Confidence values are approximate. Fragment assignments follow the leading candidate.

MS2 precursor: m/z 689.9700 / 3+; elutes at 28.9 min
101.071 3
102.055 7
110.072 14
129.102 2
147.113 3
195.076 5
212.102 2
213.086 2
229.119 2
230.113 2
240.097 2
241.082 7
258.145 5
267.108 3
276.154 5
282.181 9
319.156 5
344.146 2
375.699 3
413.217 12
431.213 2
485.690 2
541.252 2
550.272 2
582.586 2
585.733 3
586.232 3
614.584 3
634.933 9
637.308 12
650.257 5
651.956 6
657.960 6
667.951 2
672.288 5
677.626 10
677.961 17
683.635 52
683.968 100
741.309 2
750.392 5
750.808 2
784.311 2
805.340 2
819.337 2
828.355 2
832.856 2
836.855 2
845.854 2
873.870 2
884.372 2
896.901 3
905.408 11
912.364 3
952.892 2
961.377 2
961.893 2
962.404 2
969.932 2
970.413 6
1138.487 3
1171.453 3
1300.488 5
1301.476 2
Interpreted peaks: 147.11 = y1, 276.15 = y2, 413.22 = y3, 550.27 = y4, 637.31 = y5, 319.16 = y5 2+, 750.39 = y6, 375.70 = y6 2+, 541.25 = y9 2+, 905.41 = y15 2+, 969.93 = y16 2+, 672.29 = b5, 129.10 = y1-H2O, 258.15 = y2-H2O, 431.21 = y7-H2O 2+, 896.90 = y15-NH3 2+, 240.10 = b2-H2O, 241.08 = b2-NH3, 784.31 = b6-NH3, 912.36 = b7-NH3, 1171.45 = b10-NH3, 585.73 = b10-H2O 2+, 586.23 = b10-NH3 2+, 1300.49 = b11-NH3, 650.26 = b11-H2O 2+, 750.81 = b13-NH3 2+, 819.34 = b14-NH3 2+, 101.07 = a1, 230.11 = a2, 683.64 = p-H2O 3+, 683.97 = p-NH3 3+, 267.11 = int HE, 102.06 = Imm-E, 110.07 = Imm-H
Ranking:
1. QEEEREQGSDEISHHEK selected as M+1 (confidence 70%)
2. QEEEREQ[Deamidated]GSDEISHHEK (confidence 10%)
3. Q[Deamidated]EEEREQGSDEISHHEK (confidence 5%)
Protein: Caldesmon (CALD1, Q05682); Location: 240-256

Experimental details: Sampled organism(s): Homo sapiens. enzyme=trypsin. Fragmentation mode: HCD.